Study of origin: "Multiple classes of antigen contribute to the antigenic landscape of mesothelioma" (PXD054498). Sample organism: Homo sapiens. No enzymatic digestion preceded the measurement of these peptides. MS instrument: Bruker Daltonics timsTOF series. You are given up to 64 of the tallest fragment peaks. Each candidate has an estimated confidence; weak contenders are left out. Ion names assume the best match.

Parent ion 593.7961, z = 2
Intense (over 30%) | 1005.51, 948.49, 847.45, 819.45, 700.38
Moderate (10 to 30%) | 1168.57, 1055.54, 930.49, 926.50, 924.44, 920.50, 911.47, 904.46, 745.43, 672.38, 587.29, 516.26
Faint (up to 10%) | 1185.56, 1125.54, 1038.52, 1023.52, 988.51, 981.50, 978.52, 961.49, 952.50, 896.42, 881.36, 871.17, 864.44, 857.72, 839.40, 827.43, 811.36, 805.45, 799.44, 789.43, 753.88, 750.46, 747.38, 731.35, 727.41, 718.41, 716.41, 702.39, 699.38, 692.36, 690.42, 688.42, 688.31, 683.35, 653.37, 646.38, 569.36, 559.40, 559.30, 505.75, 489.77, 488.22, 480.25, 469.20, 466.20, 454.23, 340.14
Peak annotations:
847.45: b7
700.38: b6
948.49: b8
1005.51: b9
819.45: a7
672.38: a6
920.50: a8
1055.54: y9
930.49: b8-H2O
926.50: y8
587.29: b5
516.26: b4
827.43: y7
1038.52: y9-NH3
340.14: y3
988.51: b9-NH3
469.20: y4-H2O
683.35: b6-NH3
559.30: a5
Peptide: MEVRAIFTGY
Estimated confidence: 99%
PTMs: none | Elemental formula: C54H83N13O15S | Backbone bonds with an ion: 9 of 9 | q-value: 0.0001 | Protein: 2',3'-cyclic-nucleotide 3'-phosphodiesterase (CNP, P09543) | Taxon: Homo sapiens | Stretches of unproven order: none